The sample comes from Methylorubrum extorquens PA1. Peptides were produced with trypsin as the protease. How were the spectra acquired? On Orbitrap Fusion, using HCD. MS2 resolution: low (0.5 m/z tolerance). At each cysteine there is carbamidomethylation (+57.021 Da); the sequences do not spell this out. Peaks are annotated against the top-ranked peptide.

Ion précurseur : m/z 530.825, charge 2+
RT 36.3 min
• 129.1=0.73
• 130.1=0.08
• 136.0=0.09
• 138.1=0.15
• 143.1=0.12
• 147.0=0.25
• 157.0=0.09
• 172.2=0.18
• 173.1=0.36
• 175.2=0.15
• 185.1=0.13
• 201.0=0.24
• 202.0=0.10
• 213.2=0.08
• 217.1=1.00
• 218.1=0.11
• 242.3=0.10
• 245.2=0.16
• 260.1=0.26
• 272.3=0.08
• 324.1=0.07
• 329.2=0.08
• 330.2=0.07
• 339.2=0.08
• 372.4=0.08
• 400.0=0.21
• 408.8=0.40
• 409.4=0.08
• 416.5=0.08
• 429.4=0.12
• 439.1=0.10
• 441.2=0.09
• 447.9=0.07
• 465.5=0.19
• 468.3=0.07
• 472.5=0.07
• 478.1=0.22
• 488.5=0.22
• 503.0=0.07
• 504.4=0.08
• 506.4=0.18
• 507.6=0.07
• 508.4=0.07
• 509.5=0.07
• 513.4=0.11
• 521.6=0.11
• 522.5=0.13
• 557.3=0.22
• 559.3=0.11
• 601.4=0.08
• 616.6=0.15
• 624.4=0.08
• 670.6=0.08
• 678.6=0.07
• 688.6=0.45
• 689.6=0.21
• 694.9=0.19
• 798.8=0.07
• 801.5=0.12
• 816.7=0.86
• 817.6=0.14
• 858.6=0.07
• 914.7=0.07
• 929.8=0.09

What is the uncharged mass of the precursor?
Multiplying (m/z − 1.00728) by 2 gives a neutral mass of 1059.635 Da.

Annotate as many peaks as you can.
  147.0 y1 +K
  260.1 y2 +L
  472.5 y4 +LV
  601.4 y5 +E
  688.6 y6 +S
  816.7 y7 +K
  408.8 y7 2+
  929.8 y8 +I
  465.5 y8 2+
  245.2 b2 +MI
  801.5 b7
  914.7 b8 +L
  129.1 y1-H2O
  242.3 y2-H2O
  217.1 a2
  689.6 y6 13C
  817.6 y7 13C

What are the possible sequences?
MIKSELVLK - very high, 99%

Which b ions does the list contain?
b2, b7 and b8.